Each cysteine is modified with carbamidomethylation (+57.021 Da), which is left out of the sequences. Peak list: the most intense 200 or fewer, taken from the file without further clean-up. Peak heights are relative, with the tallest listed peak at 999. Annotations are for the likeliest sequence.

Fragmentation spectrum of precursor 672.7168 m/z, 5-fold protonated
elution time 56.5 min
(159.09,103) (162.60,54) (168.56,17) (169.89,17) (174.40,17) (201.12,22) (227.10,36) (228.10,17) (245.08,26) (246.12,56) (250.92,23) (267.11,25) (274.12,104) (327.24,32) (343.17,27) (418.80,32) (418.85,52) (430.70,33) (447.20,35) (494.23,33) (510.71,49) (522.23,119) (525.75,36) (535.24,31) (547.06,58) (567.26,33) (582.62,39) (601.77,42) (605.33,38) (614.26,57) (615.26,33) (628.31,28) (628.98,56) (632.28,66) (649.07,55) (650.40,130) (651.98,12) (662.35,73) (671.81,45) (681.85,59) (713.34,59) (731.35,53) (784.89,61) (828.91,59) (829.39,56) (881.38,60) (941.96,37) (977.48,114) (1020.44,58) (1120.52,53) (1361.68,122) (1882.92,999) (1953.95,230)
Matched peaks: 605.33 = y5, 662.35 = y6 +G, 525.75 = y10(2+), 1361.68 = y13 +PTI, 828.91 = y16(2+) +SAH, 1882.92 = y18 +PE, 941.96 = y18(2+), 628.31 = y18(3+), 1953.95 = y19 +A, 977.48 = y19(2+), 651.98 = y19(3+), 267.11 = b2 +EH, 632.28 = b5 +EHV, 731.35 = b6 +V, 430.70 = b7(2+) +E, 1020.44 = b8 +C, 510.71 = b8(2+), 567.26 = b9(2+) +I, 614.26 = b5-18, 713.34 = b6-18, 601.77 = b10-18(2+), 201.12 = int. IS, 227.10 = int. PE, 246.12 = int. SW-28, 274.12 = int. SW, 522.23 = int. PESAH, 159.09 = W immonium, 615.26 = b5-18 M+1
Ranked matches: {"EHEHVVECISWAPESAHPTISEATGSENKK": 0.90}
Modifications: only the fixed ones | Formula: C143H219N41O51S | Calculated mass: 3358.5524 Da | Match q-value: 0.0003 | Order not fixed by the main ion series: E1-H2, E3-V5, S10-W11, P13-E14, S15-H17, P18-I20, S21-T24, S26-K30

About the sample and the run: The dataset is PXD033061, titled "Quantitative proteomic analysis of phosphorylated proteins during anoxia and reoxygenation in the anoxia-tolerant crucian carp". Material from Carassius carassius was analysed. Conditions of this sample: material: brain; extract: phosphopeptides (TiO2 enrichment). Digest: trypsin. The spectra were recorded on Q Exactive.